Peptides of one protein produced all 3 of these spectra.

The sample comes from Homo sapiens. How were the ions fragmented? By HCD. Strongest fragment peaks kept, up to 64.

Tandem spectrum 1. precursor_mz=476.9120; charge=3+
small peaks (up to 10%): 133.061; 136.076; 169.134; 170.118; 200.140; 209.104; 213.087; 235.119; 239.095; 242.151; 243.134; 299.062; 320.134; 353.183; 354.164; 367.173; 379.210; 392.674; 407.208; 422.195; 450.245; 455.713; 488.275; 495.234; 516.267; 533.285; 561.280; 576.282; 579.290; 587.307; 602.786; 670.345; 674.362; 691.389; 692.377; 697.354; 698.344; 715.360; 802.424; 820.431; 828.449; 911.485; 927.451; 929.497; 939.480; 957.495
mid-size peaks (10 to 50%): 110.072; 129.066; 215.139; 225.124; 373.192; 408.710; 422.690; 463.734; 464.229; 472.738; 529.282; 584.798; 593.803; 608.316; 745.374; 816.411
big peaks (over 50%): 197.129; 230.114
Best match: EIEIQAHLQHPN
Match confidence: confident, 99%
Peak labels:
y1 133.06
y2 230.11
y3 367.17
y4 495.23
y5 608.32
y6 745.37
y6 2+ 373.19
y7 816.41
y7 2+ 408.71
y8 2+ 472.74
y9 2+ 529.28
y10 2+ 593.80
b2 243.13
y2-NH3 213.09
y8-NH3 927.45
y8-NH3 2+ 464.23
y10-H2O 2+ 584.80
b2-H2O 225.12
b3-H2O 354.16
a2 215.14
AH internal 209.10
HP internal 235.12
IQ internal 242.15
HLQ internal 379.21
IQAH internal 450.25
HLQH internal 516.27
H immonium 110.07

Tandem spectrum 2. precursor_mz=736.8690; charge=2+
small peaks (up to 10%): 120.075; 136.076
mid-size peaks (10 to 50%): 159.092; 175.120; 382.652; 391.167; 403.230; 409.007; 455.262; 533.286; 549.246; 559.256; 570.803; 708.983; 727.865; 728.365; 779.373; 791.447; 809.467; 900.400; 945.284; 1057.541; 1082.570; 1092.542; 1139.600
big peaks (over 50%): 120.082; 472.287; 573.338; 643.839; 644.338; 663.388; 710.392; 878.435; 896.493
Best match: ADFGWSVHTPSLR
Match confidence: confident, 99%
Peak labels:
y1 175.12
y4 472.29
y5 573.34
y6 710.39
y7 809.47
y8 896.49
y9 1082.57
y10 1139.60
y11 2+ 643.84
b4 391.17
b8 900.40
y4-NH3 455.26
y7-H2O 791.45
y9-NH3 2+ 533.29
precursor-H2O 2+ 727.87
precursor-NH3 2+ 728.37
F immonium 120.08
W immonium 159.09
y11 2+ isotope 644.34

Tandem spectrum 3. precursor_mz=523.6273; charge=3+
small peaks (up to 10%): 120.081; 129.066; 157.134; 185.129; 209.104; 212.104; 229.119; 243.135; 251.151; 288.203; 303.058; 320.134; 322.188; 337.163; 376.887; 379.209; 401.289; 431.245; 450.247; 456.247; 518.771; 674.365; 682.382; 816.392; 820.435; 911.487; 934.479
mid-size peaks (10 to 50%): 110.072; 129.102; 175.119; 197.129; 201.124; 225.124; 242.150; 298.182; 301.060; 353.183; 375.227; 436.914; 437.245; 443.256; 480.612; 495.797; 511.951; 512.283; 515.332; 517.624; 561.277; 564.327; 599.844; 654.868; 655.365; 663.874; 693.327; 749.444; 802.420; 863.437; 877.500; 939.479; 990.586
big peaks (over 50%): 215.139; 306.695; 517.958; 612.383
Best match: EIQAHLQHPNILR
Match confidence: confident, 99%
Peak labels:
y1 175.12
y2 288.20
y3 401.29
y4 515.33
y5 612.38
y5 2+ 306.70
y6 749.44
y6 2+ 375.23
y7 877.50
y8 990.59
y8 2+ 495.80
y9 2+ 564.33
y10 2+ 599.84
y11 2+ 663.87
y12 3+ 480.61
b2 243.14
b7 820.44
y5-NH3 2+ 298.18
y11-NH3 2+ 655.37
b2-H2O 225.12
b3-H2O 353.18
b5-H2O 561.28
b6-H2O 674.37
b7-H2O 802.42
b8-H2O 939.48
b9-H2O 2+ 518.77
a2 215.14
precursor-H2O 3+ 517.62
precursor-NH3 3+ 517.96
AH internal 209.10
PN internal 212.10
IQ internal 242.15
HL internal 251.15
AHL internal 322.19
QAH internal 337.16
HLQ internal 379.21
IQAH internal 450.25
H immonium 110.07

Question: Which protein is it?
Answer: Aurora kinase C (AURKC, Q9UQB9).

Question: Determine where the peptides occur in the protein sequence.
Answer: EIEIQAHLQHPN (91-102), EIQAHLQHPNILR (93-105), ADFGWSVHTPSLR (183-195).

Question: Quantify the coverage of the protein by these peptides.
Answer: 28/309 residues (9%).